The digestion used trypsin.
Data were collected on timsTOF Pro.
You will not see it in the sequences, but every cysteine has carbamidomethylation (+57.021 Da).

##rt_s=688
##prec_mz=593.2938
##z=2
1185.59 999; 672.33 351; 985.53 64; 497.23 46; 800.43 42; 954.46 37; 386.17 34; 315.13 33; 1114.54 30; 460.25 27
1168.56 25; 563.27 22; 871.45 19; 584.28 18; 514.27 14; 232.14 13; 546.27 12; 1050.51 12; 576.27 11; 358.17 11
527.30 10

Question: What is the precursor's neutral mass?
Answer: 1184.573 Da, i.e. (m/z − 1.00728) × 2.

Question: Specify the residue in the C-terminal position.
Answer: Arginine (R)

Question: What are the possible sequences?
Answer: AENAKPDLDGR
Match confidence: 0.99

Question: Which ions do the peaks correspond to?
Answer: 232.14 (y2), 315.13 (b3), 358.17 (a4), 386.17 (b4), 460.25 (y4), 497.23 (b5-NH3), 514.27 (b5), 584.28 (parent-H2O++), 672.33 (y6), 800.43 (y7), 871.45 (y8), 954.46 (b9), 1114.54 (y10), 1185.59 (parent)

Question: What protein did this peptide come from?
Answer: 3-methyl-2-oxobutanoate dehydrogenase (2-methylpropanoyl-transferring) (BKM63_21700, A0A1J7BMX7), residues 462 to 472; it is shared, with other genes numbering 1.

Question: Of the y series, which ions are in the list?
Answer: y2, y4, y6, y7, y8 and y10.